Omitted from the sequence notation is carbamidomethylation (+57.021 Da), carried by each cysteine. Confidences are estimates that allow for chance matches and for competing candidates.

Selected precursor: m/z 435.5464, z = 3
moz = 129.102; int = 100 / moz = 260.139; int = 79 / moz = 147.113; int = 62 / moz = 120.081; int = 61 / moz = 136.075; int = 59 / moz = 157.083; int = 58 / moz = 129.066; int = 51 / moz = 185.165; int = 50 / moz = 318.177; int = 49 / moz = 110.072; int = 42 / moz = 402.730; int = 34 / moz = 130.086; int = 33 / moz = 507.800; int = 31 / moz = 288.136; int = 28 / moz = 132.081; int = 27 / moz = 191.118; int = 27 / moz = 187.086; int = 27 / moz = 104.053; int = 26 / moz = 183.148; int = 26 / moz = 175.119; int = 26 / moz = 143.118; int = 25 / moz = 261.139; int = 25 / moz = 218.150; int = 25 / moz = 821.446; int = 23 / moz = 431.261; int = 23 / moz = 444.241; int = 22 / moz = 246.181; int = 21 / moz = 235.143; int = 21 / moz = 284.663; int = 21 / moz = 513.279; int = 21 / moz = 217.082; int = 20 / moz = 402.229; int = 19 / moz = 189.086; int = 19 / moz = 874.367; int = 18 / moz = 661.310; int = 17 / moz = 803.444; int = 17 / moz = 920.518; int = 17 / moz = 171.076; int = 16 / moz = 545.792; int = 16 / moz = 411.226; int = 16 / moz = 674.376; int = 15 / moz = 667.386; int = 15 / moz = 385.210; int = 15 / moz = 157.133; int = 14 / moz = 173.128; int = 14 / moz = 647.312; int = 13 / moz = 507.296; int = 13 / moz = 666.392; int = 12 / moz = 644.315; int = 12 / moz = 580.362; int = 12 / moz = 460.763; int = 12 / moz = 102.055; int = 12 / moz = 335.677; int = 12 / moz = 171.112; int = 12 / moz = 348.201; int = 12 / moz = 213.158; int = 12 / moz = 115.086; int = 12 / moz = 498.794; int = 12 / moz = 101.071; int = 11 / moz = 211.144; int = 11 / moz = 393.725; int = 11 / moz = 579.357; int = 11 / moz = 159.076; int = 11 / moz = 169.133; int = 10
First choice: GRIEGMDDIGGGK (confidence 45%); GRIEGMDDLGGGK (confidence 45%)
Leucine and isoleucine cannot be told apart here.
Assignments under the best match:
moz = 129.102; int = 100; annotation = y1-H2O / moz = 260.139; int = 79; annotation = ? / moz = 147.113; int = 62; annotation = y1 / moz = 120.081; int = 61; annotation = ? / moz = 136.075; int = 59; annotation = ? / moz = 157.083; int = 58; annotation = ? / moz = 129.066; int = 51; annotation = ? / moz = 185.165; int = 50; annotation = ? / moz = 318.177; int = 49; annotation = y4 / moz = 110.072; int = 42; annotation = ? / moz = 402.730; int = 34; annotation = ? / moz = 130.086; int = 33; annotation = y1-NH3 / moz = 507.800; int = 31; annotation = ? / moz = 288.136; int = 28; annotation = ? / moz = 132.081; int = 27; annotation = ? / moz = 191.118; int = 27; annotation = ? / moz = 187.086; int = 27; annotation = ? / moz = 104.053; int = 26; annotation = M immonium / moz = 183.148; int = 26; annotation = ? / moz = 175.119; int = 26; annotation = ? / moz = 143.118; int = 25; annotation = ? / moz = 261.139; int = 25; annotation = ? / moz = 218.150; int = 25; annotation = ? / moz = 821.446; int = 23; annotation = ? / moz = 431.261; int = 23; annotation = y5 / moz = 444.241; int = 22; annotation = ? / moz = 246.181; int = 21; annotation = ? / moz = 235.143; int = 21; annotation = ? / moz = 284.663; int = 21; annotation = ? / moz = 513.279; int = 21; annotation = b5 / moz = 217.082; int = 20; annotation = ? / moz = 402.229; int = 19; annotation = ? / moz = 189.086; int = 19; annotation = ? / moz = 874.367; int = 18; annotation = b8 / moz = 661.310; int = 17; annotation = y7 / moz = 803.444; int = 17; annotation = ? / moz = 920.518; int = 17; annotation = ? / moz = 171.076; int = 16; annotation = ? / moz = 545.792; int = 16; annotation = ? / moz = 411.226; int = 16; annotation = ? / moz = 674.376; int = 15; annotation = ? / moz = 667.386; int = 15; annotation = ? / moz = 385.210; int = 15; annotation = ? / moz = 157.133; int = 14; annotation = ? / moz = 173.128; int = 14; annotation = ? / moz = 647.312; int = 13; annotation = ? / moz = 507.296; int = 13; annotation = ? / moz = 666.392; int = 12; annotation = ? / moz = 644.315; int = 12; annotation = b6 / moz = 580.362; int = 12; annotation = ? / moz = 460.763; int = 12; annotation = ? / moz = 102.055; int = 12; annotation = E immonium / moz = 335.677; int = 12; annotation = ? / moz = 171.112; int = 12; annotation = ? / moz = 348.201; int = 12; annotation = ? / moz = 213.158; int = 12; annotation = ? / moz = 115.086; int = 12; annotation = ? / moz = 498.794; int = 12; annotation = ? / moz = 101.071; int = 11; annotation = ? / moz = 211.144; int = 11; annotation = ? / moz = 393.725; int = 11; annotation = ? / moz = 579.357; int = 11; annotation = ? / moz = 159.076; int = 11; annotation = ? / moz = 169.133; int = 10; annotation = ?

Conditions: Protease for the digest: trypsin.